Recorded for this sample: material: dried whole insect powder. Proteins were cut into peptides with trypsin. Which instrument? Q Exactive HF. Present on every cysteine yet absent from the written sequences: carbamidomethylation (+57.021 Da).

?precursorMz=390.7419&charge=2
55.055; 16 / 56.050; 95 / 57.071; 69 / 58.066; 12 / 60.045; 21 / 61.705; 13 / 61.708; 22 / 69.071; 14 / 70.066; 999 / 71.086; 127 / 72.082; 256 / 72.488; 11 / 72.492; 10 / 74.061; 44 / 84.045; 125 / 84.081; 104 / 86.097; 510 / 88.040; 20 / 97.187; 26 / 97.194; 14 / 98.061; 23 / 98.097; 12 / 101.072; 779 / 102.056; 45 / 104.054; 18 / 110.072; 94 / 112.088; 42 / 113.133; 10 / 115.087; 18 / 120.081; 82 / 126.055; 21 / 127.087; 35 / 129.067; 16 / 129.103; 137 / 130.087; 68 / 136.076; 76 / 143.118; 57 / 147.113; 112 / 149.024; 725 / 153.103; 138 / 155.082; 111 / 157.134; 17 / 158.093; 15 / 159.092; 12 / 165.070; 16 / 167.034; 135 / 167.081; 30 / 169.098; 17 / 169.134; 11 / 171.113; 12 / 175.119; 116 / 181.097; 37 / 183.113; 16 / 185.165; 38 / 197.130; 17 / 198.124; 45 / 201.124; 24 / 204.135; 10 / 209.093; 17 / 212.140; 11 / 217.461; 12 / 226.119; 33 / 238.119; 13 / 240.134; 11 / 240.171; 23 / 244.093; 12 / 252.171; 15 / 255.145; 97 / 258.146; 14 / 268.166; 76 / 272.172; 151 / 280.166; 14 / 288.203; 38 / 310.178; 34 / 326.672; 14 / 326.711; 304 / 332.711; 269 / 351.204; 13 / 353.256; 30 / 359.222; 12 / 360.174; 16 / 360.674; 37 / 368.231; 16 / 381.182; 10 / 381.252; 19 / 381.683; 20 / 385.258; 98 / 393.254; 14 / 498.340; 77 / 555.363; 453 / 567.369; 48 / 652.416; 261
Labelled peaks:
70.07 → imm(P)
101.07 → a1
86.10 → imm(L/I)
555.36 → y5
326.71 → y6^2
652.42 → y6
72.08 → imm(V)
84.05 → imm(Q-NH3)
175.12 → y1
385.26 → y3
268.17 → int PVA
143.12 → int VA-CO
198.12 → a2
112.09 → imm(R-NH3)
288.20 → y2
226.12 → b2
381.25 → int VAPL
197.13 → int PV
209.09 → b2-NH3
169.10 → int AP
368.23 → y3-NH3
158.09 → y1-NH3
171.11 → int VA
169.13 → int PV-CO
Top candidate: QPVAPLR
Estimated probability: 80%